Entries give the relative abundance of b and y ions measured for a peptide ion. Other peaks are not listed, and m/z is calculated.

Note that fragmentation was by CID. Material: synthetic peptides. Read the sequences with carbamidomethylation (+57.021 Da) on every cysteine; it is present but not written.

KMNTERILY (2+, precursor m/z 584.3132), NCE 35
{182.081, 3} = y1,
{260.143, 5} = b2,
{295.165, 5} = y2,
{347.200, 1} = y5++,
{374.186, 2} = b3,
{380.692, 6} = b6++,
{437.234, 22} = b7++,
{454.745, 1} = y7++,
{475.233, 1} = b4,
{493.776, 100} = b8++,
{520.266, 1} = y8++,
{564.350, 14} = y4,
{604.276, 3} = b5,
{693.393, 9} = y5,
{760.377, 8} = b6,
{794.441, 15} = y6,
{873.461, 11} = b7,
{908.484, 68} = y7,
{986.545, 6} = b8,
{1039.524, 77} = y8

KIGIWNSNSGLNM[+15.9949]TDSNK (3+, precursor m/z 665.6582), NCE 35
{232.111, 3} = y4++,
{242.186, 4} = b2,
{261.156, 5} = y2,
{299.208, 2} = b3,
{348.188, 12} = y3,
{356.153, 5} = y6++,
{400.227, 1} = b7++,
{412.292, 21} = b4,
{413.174, 44} = y7++,
{457.248, 6} = b8++,
{463.215, 14} = y4,
{469.716, 10} = y8++,
{498.227, 19} = y9++,
{500.764, 13} = b9++,
{529.275, 9} = b10++,
{541.743, 20} = y10++,
{564.262, 38} = y5,
{585.817, 27} = b11++,
{598.371, 25} = b5,
{598.764, 25} = y11++,
{642.838, 31} = b12++,
{699.302, 11} = y13++,
{711.298, 26} = y6,
{712.414, 14} = b6,
{766.880, 7} = b14++,
{792.341, 20} = y14++,
{799.446, 7} = b7,
{824.393, 10} = b15++,
{825.341, 100} = y7,
{848.883, 13} = y15++,
{877.394, 10} = y16++,
{913.489, 11} = b8,
{933.936, 4} = y17++,
{938.425, 10} = y8,
{995.446, 12} = y9,
{1000.521, 11} = b9,
{1057.542, 12} = b10,
{1082.478, 7} = y10,
{1170.627, 16} = b11,
{1196.521, 1} = y11,
{1284.670, 2} = b12,
{1397.596, 1} = y13,
{1431.705, 1} = b13

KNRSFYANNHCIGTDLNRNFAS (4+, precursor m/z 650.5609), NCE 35
{200.127, 1} = b3++,
{243.145, 1} = b2,
{266.142, 1} = b6+++,
{317.177, 1} = b5++,
{324.155, 1} = y3,
{354.675, 1} = y6++,
{365.849, 1} = b9+++,
{398.709, 1} = b6++,
{411.217, 1} = y7++,
{411.535, 1} = b10+++,
{434.227, 2} = b7++,
{438.198, 1} = y4,
{464.879, 8} = b11+++,
{468.730, 1} = y8++,
{486.278, 1} = b4,
{491.249, 1} = b8++,
{502.574, 8} = b12+++,
{519.254, 1} = y9++,
{521.581, 4} = b13+++,
{540.251, 1} = y14+++,
{547.765, 1} = y10++,
{548.270, 2} = b9++,
{555.263, 5} = b14+++,
{594.299, 25} = y5,
{604.307, 1} = y11++,
{616.800, 10} = b10++,
{631.300, 7} = b16+++,
{633.347, 7} = b5,
{656.299, 1} = y17+++,
{669.315, 2} = b17+++,
{684.322, 1} = y12++,
{696.815, 3} = b11++,
{705.322, 1} = y18+++,
{708.342, 7} = y6,
{721.348, 7} = b18+++,
{734.332, 1} = y19+++,
{752.852, 1} = y13++,
{753.357, 5} = b12++,
{759.363, 18} = b19+++,
{781.868, 2} = b13++,
{786.366, 1} = y20+++,
{796.410, 1} = b6,
{808.386, 68} = b20+++,
{821.426, 5} = y7,
{824.380, 3} = y21+++,
{832.065, 100} = b21+++,
{832.392, 100} = b14++,
{866.895, 2} = y15++,
{867.447, 7} = b7,
{889.905, 13} = b15++,
{902.413, 1} = y16++,
{936.453, 2} = y8,
{946.447, 2} = b16++,
{981.490, 1} = b8,
{1003.469, 1} = b17++,
{1037.501, 1} = y9,
{1057.479, 1} = y18++,
{1081.519, 1} = b18++,
{1094.522, 2} = y10,
{1095.533, 1} = b9,
{1100.995, 1} = y19++,
{1138.541, 1} = b19++,
{1207.607, 1} = y11,
{1236.067, 1} = y21++,
{1367.637, 1} = y12

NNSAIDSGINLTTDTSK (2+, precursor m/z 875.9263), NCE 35
{316.125, 2} = b3,
{335.193, 6} = y3,
{387.162, 10} = b4,
{440.225, 1} = y8++,
{450.219, 8} = y4,
{500.246, 15} = b5,
{525.277, 1} = y10++,
{551.267, 19} = y5,
{568.793, 1} = y11++,
{615.273, 11} = b6,
{626.307, 2} = y12++,
{652.315, 41} = y6,
{682.849, 1} = y13++,
{702.305, 7} = b7,
{718.367, 1} = y14++,
{759.327, 4} = b8,
{761.883, 7} = y15++,
{765.399, 15} = y7,
{872.411, 1} = b9,
{879.442, 3} = y8,
{986.454, 7} = b10,
{992.526, 13} = y9,
{1049.547, 41} = y10,
{1099.538, 20} = b11,
{1136.579, 48} = y11,
{1200.585, 9} = b12,
{1251.606, 100} = y12,
{1301.633, 4} = b13,
{1364.690, 44} = y13,
{1416.660, 7} = b14,
{1435.728, 21} = y14,
{1517.708, 4} = b15,
{1522.760, 15} = y15,
{1604.740, 2} = b16

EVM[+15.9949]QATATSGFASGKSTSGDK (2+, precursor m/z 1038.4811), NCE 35
{319.161, 4} = y3,
{376.154, 7} = b3,
{406.193, 14} = y4,
{469.233, 2} = y10++,
{504.212, 1} = b4,
{507.241, 16} = y5,
{571.278, 1} = y12++,
{575.249, 18} = b5,
{594.273, 49} = y6,
{665.318, 9} = y14++,
{676.297, 9} = b6,
{722.368, 10} = y7,
{741.848, 2} = b15++,
{747.334, 10} = b7,
{779.389, 41} = y8,
{785.364, 7} = b16++,
{786.879, 8} = y17++,
{835.888, 6} = b17++,
{848.382, 18} = b8,
{850.908, 21} = y18++,
{866.421, 77} = y9,
{879.404, 3} = b18++,
{924.426, 72} = y19++,
{935.414, 5} = b9,
{937.458, 66} = y10,
{965.428, 26} = b20++,
{973.960, 11} = y20++,
{992.435, 4} = b10,
{1084.527, 23} = y11,
{1139.504, 7} = b11,
{1141.548, 66} = y12,
{1210.541, 11} = b12,
{1228.580, 97} = y13,
{1297.573, 4} = b13,
{1329.628, 100} = y14,
{1354.594, 3} = b14,
{1400.665, 72} = y15,
{1482.689, 6} = b15,
{1501.713, 79} = y16,
{1569.721, 5} = b16,
{1572.750, 20} = y17,
{1670.769, 5} = b17,
{1700.809, 7} = y18,
{1757.801, 2} = b18,
{1847.844, 3} = y19,
{1929.849, 5} = b20

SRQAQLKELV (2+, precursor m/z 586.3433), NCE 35
{231.170, 4} = y2,
{244.140, 3} = b2,
{286.151, 1} = b5++,
{301.200, 1} = y5++,
{360.213, 4} = y3,
{365.229, 1} = y6++,
{372.199, 5} = b3,
{406.741, 9} = b7++,
{443.236, 8} = b4,
{471.262, 85} = b8++,
{488.308, 11} = y4,
{527.804, 100} = b9++,
{542.827, 1} = y9++,
{571.295, 28} = b5,
{601.392, 3} = y5,
{684.379, 62} = b6,
{729.451, 1} = y6,
{800.488, 1} = y7,
{812.474, 40} = b7,
{928.546, 1} = y8,
{941.516, 9} = b8,
{1054.600, 1} = b9

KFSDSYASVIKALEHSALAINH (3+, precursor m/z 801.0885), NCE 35
{270.120, 11} = y2,
{276.171, 2} = b2,
{283.134, 1} = b5++,
{284.166, 1} = y5++,
{319.685, 1} = y6++,
{363.201, 1} = y7++,
{363.203, 1} = b3,
{383.204, 7} = y3,
{400.185, 1} = b7++,
{454.241, 13} = y4,
{478.230, 13} = b4,
{493.235, 1} = b9++,
{496.251, 4} = y9++,
{565.262, 3} = b5,
{567.325, 11} = y5,
{588.312, 5} = y11++,
{613.824, 2} = b11++,
{638.362, 7} = y6,
{649.343, 10} = b12++,
{652.359, 6} = y12++,
{705.885, 11} = b13++,
{725.394, 20} = y7,
{728.325, 7} = b6,
{758.436, 33} = y14++,
{770.406, 13} = b14++,
{837.470, 13} = y16++,
{838.936, 36} = b15++,
{862.453, 26} = y8,
{882.452, 16} = b16++,
{886.394, 6} = b8,
{917.970, 18} = b17++,
{919.002, 13} = y17++,
{962.518, 32} = y18++,
{974.512, 41} = b18++,
{985.463, 18} = b9,
{991.496, 16} = y9,
{1010.031, 63} = b19++,
{1063.547, 64} = y20++,
{1066.573, 88} = b20++,
{1098.547, 24} = b10,
{1104.580, 10} = y10,
{1123.594, 100} = b21++,
{1137.082, 90} = y21++,
{1175.617, 9} = y11,
{1226.642, 3} = b11,
{1297.679, 1} = b12,
{1303.712, 3} = y12,
{1410.763, 2} = b13,
{1416.796, 1} = y13,
{1515.864, 1} = y14,
{1539.805, 4} = b14,
{1602.896, 1} = y15,
{1673.933, 1} = y16,
{1676.864, 1} = b15,
{1763.896, 1} = b16

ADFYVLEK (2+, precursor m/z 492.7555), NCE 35
{147.113, 2} = y1,
{187.071, 22} = b2,
{276.155, 11} = y2,
{326.189, 1} = y5++,
{334.140, 14} = b3,
{389.239, 18} = y3,
{399.723, 37} = y6++,
{457.237, 2} = y7++,
{488.308, 7} = y4,
{497.203, 1} = b4,
{596.271, 9} = b5,
{651.371, 48} = y5,
{709.356, 8} = b6,
{798.440, 100} = y6,
{838.398, 8} = b7,
{913.467, 6} = y7

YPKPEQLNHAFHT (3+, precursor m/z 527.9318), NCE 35
{195.113, 1} = b3++,
{238.119, 1} = y4++,
{257.124, 10} = y2,
{261.123, 23} = b2,
{306.648, 14} = y5++,
{308.160, 1} = b5++,
{363.670, 12} = y6++,
{372.190, 9} = b6++,
{389.218, 21} = b3,
{404.193, 12} = y3,
{420.212, 16} = y7++,
{428.732, 8} = b7++,
{475.230, 44} = y4,
{484.241, 20} = y8++,
{485.753, 8} = b8++,
{548.762, 4} = y9++,
{554.283, 26} = b9++,
{589.801, 41} = b10++,
{597.289, 100} = y10++,
{612.289, 24} = y5,
{615.314, 18} = b5,
{661.336, 75} = y11++,
{663.336, 86} = b11++,
{709.862, 39} = y12++,
{726.332, 21} = y6,
{731.865, 93} = b12++,
{743.372, 18} = b6,
{839.416, 7} = y7,
{856.456, 9} = b7,
{967.474, 1} = y8,
{970.499, 11} = b8,
{1096.517, 1} = y9,
{1107.558, 1} = b9,
{1178.595, 1} = b10,
{1193.570, 3} = y10,
{1321.665, 1} = y11,
{1325.664, 1} = b11

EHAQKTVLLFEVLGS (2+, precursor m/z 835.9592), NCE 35
{267.109, 2} = b2,
{276.155, 3} = y3,
{338.146, 2} = b3,
{375.224, 3} = y4,
{397.711, 1} = b7++,
{454.253, 1} = b8++,
{466.204, 3} = b4,
{504.266, 13} = y5,
{510.795, 1} = b9++,
{584.330, 4} = b10++,
{594.299, 2} = b5,
{603.361, 3} = y11++,
{648.851, 13} = b11++,
{651.335, 19} = y6,
{695.347, 5} = b6,
{698.385, 100} = b12++,
{702.909, 2} = y13++,
{754.927, 46} = b13++,
{764.419, 10} = y7,
{771.438, 4} = y14++,
{794.416, 9} = b7,
{877.503, 6} = y8,
{907.500, 13} = b8,
{976.571, 1} = y9,
{1020.584, 26} = b9,
{1077.619, 2} = y10,
{1167.652, 22} = b10,
{1205.714, 2} = y11,
{1296.695, 6} = b11,
{1333.773, 1} = y12,
{1395.763, 3} = b12,
{1404.810, 4} = y13,
{1508.847, 1} = b13

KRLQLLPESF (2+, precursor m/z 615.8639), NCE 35
{253.118, 5} = y2,
{285.203, 1} = b2,
{320.219, 1} = b5++,
{376.761, 1} = b6++,
{382.161, 1} = y3,
{398.287, 1} = b3,
{425.287, 2} = b7++,
{479.214, 61} = y4,
{489.808, 19} = b8++,
{526.346, 5} = b4,
{533.324, 27} = b9++,
{592.298, 11} = y5,
{639.430, 10} = b5,
{705.382, 1} = y6,
{752.514, 100} = b6,
{833.440, 1} = y7,
{849.567, 1} = b7,
{946.524, 1} = y8,
{978.609, 6} = b8,
{1065.641, 2} = b9,
{1102.625, 1} = y9

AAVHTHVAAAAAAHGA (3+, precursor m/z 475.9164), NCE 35
{143.081, 1} = b2,
{178.090, 1} = y4++,
{242.150, 4} = b3,
{249.127, 1} = y6++,
{284.646, 9} = y7++,
{309.161, 22} = b6++,
{320.164, 3} = y8++,
{355.172, 11} = y4,
{358.696, 80} = b7++,
{379.209, 15} = b4,
{394.214, 100} = b8++,
{405.217, 18} = y10++,
{426.210, 29} = y5,
{429.733, 81} = b9++,
{465.251, 47} = b10++,
{480.257, 1} = b5,
{497.247, 30} = y6,
{500.770, 22} = b11++,
{524.270, 28} = y12++,
{536.288, 10} = b12++,
{568.284, 39} = y7,
{592.800, 32} = y13++,
{617.315, 45} = b6,
{639.321, 84} = y8,
{640.336, 25} = b14++,
{642.334, 44} = y14++,
{668.847, 45} = b15++,
{677.852, 6} = y15++,
{710.358, 62} = y9,
{716.384, 9} = b7,
{787.421, 1} = b8,
{809.426, 2} = y10,
{858.458, 2} = b9,
{929.495, 1} = b10,
{1000.532, 1} = b11,
{1071.569, 2} = b12

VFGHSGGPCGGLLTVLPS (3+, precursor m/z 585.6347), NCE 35
{203.103, 44} = y2,
{221.116, 1} = b4++,
{247.144, 4} = b2,
{293.143, 1} = b6++,
{304.166, 2} = b3,
{316.187, 19} = y3,
{370.180, 3} = b8++,
{415.255, 7} = y4,
{441.224, 4} = b4,
{450.195, 42} = b9++,
{478.706, 28} = b10++,
{507.217, 27} = b11++,
{516.303, 17} = y5,
{528.257, 14} = b5,
{563.759, 100} = b12++,
{620.301, 58} = b13++,
{629.387, 18} = y6,
{642.299, 7} = b7,
{670.824, 47} = b14++,
{726.369, 6} = y15++,
{739.352, 3} = b8,
{742.471, 4} = y7,
{754.880, 22} = y16++,
{799.492, 9} = y8,
{825.427, 5} = b17++,
{828.414, 13} = y17++,
{856.514, 12} = y9,
{899.383, 5} = b9,
{956.404, 3} = b10,
{1013.426, 5} = b11,
{1016.544, 2} = y10,
{1113.597, 1} = y11,
{1126.510, 3} = b12,
{1239.594, 2} = b13,
{1340.642, 1} = b14,
{1439.710, 1} = b15